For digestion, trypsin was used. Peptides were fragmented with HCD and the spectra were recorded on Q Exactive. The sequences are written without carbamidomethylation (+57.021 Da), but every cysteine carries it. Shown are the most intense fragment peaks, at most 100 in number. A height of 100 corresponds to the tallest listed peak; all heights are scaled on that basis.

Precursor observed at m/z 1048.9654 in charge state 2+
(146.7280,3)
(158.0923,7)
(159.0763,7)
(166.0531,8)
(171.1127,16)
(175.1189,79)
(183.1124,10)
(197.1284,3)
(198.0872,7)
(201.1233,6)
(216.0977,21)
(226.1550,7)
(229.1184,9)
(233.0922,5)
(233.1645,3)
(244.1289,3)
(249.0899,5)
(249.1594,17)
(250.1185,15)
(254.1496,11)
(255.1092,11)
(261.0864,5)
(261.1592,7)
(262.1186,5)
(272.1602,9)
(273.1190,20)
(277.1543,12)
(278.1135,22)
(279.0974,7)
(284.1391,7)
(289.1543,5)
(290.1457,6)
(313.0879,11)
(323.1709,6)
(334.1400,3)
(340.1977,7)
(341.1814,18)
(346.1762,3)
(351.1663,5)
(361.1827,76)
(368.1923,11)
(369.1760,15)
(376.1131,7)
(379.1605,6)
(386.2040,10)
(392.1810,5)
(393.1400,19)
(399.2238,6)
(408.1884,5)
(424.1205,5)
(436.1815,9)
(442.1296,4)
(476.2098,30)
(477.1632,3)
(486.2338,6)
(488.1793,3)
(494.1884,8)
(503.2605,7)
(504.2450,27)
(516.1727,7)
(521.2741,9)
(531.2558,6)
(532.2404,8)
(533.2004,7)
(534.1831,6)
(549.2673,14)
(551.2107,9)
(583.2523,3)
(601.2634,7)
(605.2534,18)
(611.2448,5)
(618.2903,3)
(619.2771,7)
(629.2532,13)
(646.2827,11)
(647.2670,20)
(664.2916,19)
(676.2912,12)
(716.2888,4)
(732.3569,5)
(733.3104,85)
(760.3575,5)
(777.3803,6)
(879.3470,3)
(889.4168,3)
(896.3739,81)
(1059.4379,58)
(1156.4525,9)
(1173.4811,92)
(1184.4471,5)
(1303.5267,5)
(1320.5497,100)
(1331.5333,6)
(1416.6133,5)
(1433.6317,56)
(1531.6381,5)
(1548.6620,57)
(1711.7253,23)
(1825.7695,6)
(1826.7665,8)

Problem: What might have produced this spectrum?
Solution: LGTNYDLFNYYGAEDADR, almost certain

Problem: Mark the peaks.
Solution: 158.0923: y1-NH3, 159.0763: internal-GT, 171.1127: b2, 175.1189: y1, 198.0872: internal-TN-H2O, 201.1233: internal-DL-CO, 216.0977: internal-TN, 229.1184: internal-DL, 233.1645: internal-LF-CO, 250.1185: internal-NY-CO, 254.1496: b3-H2O, 261.1592: internal-LF, 262.1186: internal-FN, 272.1602: b3, 273.1190: y2-NH3, 278.1135: internal-NY, 279.0974: internal-YD, 290.1457: y2, 361.1827: y3, 368.1923: b4-H2O, 369.1760: b4-NH3, 379.1605: internal-TNY, 386.2040: b4, 392.1810: internal-YDL, 393.1400: internal-NYD, 436.1815: internal-GTNY, 476.2098: y4, 494.1884: internal-TNYD, 521.2741: a5, 531.2558: b5-H2O, 532.2404: b5-NH3, 549.2673: b5, 605.2534: y5, 646.2827: b6-H2O, 647.2670: b6-NH3, 664.2916: b6, 676.2912: y6, 716.2888: y7-NH3, 733.3104: y7, 760.3575: b7-NH3, 777.3803: b7, 879.3470: y8-NH3, 896.3739: y8, 1059.4379: y9, 1156.4525: y10-NH3, 1173.4811: y10, 1303.5267: y11-NH3, 1320.5497: y11, 1416.6133: y12-NH3, 1433.6317: y12, 1531.6381: y13-NH3, 1548.6620: y13, 1711.7253: y14, 1825.7695: y15, 1826.7665: y15 M+1

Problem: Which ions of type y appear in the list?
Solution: y1, y2, y3, y4, y5, y6, y7, y8, y9, y10, y11, y12, y13, y14 and y15.

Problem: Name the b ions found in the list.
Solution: b2, b3, b4, b5, b6 and b7.